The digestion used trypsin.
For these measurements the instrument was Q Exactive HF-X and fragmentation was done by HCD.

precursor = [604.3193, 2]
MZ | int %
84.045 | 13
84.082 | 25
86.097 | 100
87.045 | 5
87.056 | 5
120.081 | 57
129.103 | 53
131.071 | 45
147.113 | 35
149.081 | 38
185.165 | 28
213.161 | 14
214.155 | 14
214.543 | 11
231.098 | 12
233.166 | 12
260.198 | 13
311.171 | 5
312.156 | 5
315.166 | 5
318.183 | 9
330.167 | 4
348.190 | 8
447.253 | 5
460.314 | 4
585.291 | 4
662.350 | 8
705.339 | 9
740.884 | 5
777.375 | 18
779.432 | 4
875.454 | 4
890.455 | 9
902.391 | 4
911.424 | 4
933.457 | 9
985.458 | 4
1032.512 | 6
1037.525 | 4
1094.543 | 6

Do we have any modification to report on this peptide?
None to report.

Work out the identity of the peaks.
147.113 (y1 +K); 348.190 (y3 +SN); 447.253 (y4 +V); 662.350 (y6 +SQ); 777.375 (y7 +D); 890.455 (y8 +I); 1037.525 (y9 +F); 1094.543 (y10 +G); 318.183 (b3 +LGF); 129.103 (y1-H2O); 315.166 (int. SQV); 84.045 (immonium Q-NH3); 84.082 (immonium K-NH3); 86.097 (immonium L/I); 87.056 (immonium N); 120.081 (immonium F)

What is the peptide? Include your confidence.
LGFIDSQVSNK
Confidence in the match: 0.99

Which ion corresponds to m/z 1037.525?
m/z 1037.525, ion y9, the last 9 residues (FIDSQVSNK), charge 1+.